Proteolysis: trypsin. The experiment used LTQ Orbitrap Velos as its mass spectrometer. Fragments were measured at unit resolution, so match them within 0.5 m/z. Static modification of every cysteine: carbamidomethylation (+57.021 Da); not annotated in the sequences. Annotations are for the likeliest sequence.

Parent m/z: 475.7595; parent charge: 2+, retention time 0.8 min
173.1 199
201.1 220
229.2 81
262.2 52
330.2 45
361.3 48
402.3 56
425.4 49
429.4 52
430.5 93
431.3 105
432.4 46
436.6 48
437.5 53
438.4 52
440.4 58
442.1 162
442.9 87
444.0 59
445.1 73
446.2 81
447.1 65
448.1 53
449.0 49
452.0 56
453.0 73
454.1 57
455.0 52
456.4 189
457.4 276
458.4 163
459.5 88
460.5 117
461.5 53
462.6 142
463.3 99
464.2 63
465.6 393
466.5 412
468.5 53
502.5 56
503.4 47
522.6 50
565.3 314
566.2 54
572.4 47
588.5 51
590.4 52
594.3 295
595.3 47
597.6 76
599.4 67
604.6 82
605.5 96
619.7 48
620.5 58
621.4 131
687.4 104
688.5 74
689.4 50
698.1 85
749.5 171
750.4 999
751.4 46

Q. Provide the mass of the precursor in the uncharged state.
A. Neutral mass: 949.504 Da; formula: (m/z − 1.00728) × 2.

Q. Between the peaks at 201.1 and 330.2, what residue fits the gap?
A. A difference of 129.1 is observed; it matches glutamate (E), residue mass 129.0.

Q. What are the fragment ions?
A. 173.1 (a2+); 201.1 (b2+); 262.2 (y2+); 330.2 (b3+); 361.3 (y3+); 466.5 (p-H2O++); 572.4 (b5-H2O+); 590.4 (b5+); 621.4 (y5+); 750.4 (y6+); 751.4 (y6+ 13C)

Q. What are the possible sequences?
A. TVEFIVDK
Assignment confidence: 95%

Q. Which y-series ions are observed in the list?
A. y2, y3, y5 and y6.